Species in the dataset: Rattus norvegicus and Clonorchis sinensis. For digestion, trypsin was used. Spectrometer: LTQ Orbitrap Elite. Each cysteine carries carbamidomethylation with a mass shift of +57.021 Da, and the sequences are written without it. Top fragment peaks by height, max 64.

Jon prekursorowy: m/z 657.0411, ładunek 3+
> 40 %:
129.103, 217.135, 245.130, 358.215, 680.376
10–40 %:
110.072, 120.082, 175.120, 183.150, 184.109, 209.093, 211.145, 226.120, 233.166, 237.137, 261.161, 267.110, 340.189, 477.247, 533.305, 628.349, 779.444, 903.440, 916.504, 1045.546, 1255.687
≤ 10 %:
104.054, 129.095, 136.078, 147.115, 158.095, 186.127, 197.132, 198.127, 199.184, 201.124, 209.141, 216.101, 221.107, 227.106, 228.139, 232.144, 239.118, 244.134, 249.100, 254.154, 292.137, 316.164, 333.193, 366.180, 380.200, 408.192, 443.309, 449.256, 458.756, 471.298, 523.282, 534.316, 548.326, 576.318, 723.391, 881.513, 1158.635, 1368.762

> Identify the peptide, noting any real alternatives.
{"DKPFLLPIEHVFSITGR": 0.98}

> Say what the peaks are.
- 175.120: y1
- 232.144: y2
- 333.193: y3
- 533.305: y5
- 680.376: y6
- 779.444: y7
- 916.504: y8
- 458.756: y8²⁺
- 1045.546: y9
- 523.282: y9²⁺
- 1158.635: y10
- 1255.687: y11
- 628.349: y11²⁺
- 1368.762: y12
- 244.134: b2
- 158.095: y1-NH3
- 316.164: y3-NH3
- 226.120: b2-H2O
- 227.106: b2-NH3
- 340.189: int. PIE
- 358.215: int. PFL
- 366.180: int. EHV
- 471.298: int. PFLL
- 477.247: int. PIEH
- 576.318: int. PIEHV
- 723.391: int. PIEHVF
- 110.072: immonium H
- 120.082: immonium F

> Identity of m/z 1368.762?
It is y12 at m/z 1368.762: the last 12 residues (LPIEHVFSITGR), charge 1+.

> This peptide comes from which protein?
Elongation factor Tu, mitochondrial (CLF_106477, G7YF88, Clonorchis sinensis), residues 211 to 227; the same sequence is also encoded elsewhere (other genes: 1).